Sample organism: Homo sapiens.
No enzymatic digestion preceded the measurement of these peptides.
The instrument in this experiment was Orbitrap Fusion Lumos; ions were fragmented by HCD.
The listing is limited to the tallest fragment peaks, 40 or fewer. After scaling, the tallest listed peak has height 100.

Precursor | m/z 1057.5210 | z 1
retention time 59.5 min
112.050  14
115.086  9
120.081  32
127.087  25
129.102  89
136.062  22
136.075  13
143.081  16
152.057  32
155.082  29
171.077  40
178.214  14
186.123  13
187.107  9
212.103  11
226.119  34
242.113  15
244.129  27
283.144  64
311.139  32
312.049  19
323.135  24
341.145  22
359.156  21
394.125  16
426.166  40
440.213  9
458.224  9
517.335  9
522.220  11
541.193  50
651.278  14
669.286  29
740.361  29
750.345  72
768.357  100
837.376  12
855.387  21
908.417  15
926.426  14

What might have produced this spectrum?
FYDDKVSAL
Confidence: secure
Other contenders: none found

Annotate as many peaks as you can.
768.357 -> b6, 750.345 -> b6-H2O, 283.144 -> a2, 541.193 -> b4, 426.166 -> b3, 311.139 -> b2, 120.081 -> imm. F, 669.286 -> b5, 740.361 -> a6, 244.129 -> DK internal, 359.156 -> DDK internal, 855.387 -> b7, 394.125 -> YDD internal, 908.417 -> b8-H2O, 651.278 -> b5-H2O, 926.426 -> b8, 136.075 -> imm. Y, 837.376 -> b7-H2O, 522.220 -> YDDK internal, 458.224 -> DDKV internal, 517.335 -> y5, 187.107 -> VS internal

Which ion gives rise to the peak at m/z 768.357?
The annotation at m/z 768.357 is b6, which stands for the first 6 residues (FYDDKV), charge 1+.

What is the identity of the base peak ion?
m/z 768.357, ion b6, the first 6 residues (FYDDKV), charge 1+.

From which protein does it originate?
Tensin-3 (TNS3, Q68CZ2), residues 143 to 151.

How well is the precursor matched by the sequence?
The theoretical m/z is 1057.5201, which gives an error of +0.9 ppm.